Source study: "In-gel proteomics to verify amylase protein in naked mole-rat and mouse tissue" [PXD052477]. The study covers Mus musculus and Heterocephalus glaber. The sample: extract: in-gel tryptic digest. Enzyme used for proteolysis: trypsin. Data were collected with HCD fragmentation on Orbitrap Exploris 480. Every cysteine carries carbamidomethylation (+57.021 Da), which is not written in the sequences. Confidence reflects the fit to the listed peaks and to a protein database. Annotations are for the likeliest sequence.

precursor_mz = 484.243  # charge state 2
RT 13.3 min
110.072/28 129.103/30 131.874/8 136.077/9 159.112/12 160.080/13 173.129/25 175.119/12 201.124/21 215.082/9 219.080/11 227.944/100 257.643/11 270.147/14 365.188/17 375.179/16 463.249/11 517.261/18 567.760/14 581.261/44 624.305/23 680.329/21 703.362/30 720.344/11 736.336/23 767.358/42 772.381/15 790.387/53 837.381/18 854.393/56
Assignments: 129.103 [y1-H2O]; 173.129 [a2]; 201.124 [b2]; 270.147 [b3-H2O]; 365.188 [y3]; 375.179 [y7-H2O(2+)]; 517.261 [y5-CH4SO]; 581.261 [y5]; 680.329 [y6]; 703.362 [y7-CH4SO]; 767.358 [y7]; 854.393 [y8]
Best candidate: ISSVSEAM(ox)K
Chance of being right: 99%
Matched intensity: 47%
Bonds covered: 5 of 8
Protein's organism: Heterocephalus glaber
Order taken from the database: S5-E6, A7-K9